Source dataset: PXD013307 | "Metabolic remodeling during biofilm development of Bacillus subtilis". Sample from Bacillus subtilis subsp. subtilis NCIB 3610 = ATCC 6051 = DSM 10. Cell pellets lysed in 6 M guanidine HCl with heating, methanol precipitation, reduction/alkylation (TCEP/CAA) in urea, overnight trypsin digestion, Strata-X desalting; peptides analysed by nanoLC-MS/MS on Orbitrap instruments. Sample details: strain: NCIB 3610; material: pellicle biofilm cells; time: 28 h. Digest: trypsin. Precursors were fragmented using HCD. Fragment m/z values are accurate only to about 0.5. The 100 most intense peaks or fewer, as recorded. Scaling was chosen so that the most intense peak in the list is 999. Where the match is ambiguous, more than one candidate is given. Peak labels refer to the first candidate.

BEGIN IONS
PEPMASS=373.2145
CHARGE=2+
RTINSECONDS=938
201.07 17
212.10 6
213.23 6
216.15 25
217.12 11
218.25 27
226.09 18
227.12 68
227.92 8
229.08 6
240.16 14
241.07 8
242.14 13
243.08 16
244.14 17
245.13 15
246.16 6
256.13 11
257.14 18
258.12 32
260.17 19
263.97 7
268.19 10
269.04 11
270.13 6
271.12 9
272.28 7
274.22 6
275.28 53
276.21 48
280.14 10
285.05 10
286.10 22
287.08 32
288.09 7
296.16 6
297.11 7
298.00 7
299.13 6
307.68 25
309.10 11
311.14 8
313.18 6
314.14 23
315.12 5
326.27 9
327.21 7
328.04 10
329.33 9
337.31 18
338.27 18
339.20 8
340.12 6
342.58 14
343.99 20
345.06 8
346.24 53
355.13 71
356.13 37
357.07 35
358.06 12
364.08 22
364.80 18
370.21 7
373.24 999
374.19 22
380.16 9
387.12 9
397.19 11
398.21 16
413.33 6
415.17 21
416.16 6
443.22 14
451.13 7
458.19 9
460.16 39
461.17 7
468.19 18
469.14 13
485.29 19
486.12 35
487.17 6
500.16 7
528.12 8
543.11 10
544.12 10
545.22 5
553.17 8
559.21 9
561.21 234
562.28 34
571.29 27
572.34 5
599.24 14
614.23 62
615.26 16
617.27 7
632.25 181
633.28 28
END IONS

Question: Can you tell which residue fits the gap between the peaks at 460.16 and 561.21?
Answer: The interval measures 101.05 and matches threonine (T), residue mass 101.05.

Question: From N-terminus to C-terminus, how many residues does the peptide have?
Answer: Length: 8 residues.

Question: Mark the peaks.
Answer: 346.24 (y4), 460.16 (y5), 561.21 (y6), 632.25 (y7), 286.10 (b3), 599.24 (b7), 614.23 (y7-H2O), 571.29 (a7), 364.08 (prec-H2O(2+)), 461.17 (y5 iso1), 562.28 (y6 iso1), 615.26 (y7-H2O iso1), 633.28 (y7 iso1)

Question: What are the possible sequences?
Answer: LATNAGAK - very high, 99%

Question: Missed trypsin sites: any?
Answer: None.

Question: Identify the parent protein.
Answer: L-cystine-binding protein TcyA (tcyA, P42199), residues 166 to 173.

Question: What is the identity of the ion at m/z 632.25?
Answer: At m/z 632.25 the ion is y7, which denotes the last 7 residues (ATNAGAK), charge 1+.

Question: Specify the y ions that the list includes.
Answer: y4, y5, y6 and y7.